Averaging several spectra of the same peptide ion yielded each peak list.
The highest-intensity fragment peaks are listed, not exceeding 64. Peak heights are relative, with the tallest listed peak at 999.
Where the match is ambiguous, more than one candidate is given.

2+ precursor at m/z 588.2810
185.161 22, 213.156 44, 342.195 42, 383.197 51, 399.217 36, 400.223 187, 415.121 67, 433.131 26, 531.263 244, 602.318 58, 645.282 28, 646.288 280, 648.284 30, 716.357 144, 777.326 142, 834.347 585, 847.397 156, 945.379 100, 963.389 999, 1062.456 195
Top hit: IVEGMDMPQR (99%)
Modified residues: none | Chemical formula: C48H82N14O16S2 | Calculated monoisotopic mass: 1174.5475 Da | Intensity explained: 87% | Residues the ladder does not order: P8-R10
Annotation: 963.389 = y8; 834.347 = y7; 646.288 = y5; 531.263 = y4; 1062.456 = y9; 400.223 = y3; 777.326 = y6; 945.379 = y8-H2O; 383.197 = y3-NH3; 213.156 = b2; 342.195 = b3; 399.217 = b4; 645.282 = b6; 433.131 = internal-EGMD; 185.161 = a2

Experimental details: The sample under study is from Zea mays. Fragmentation mode: CID.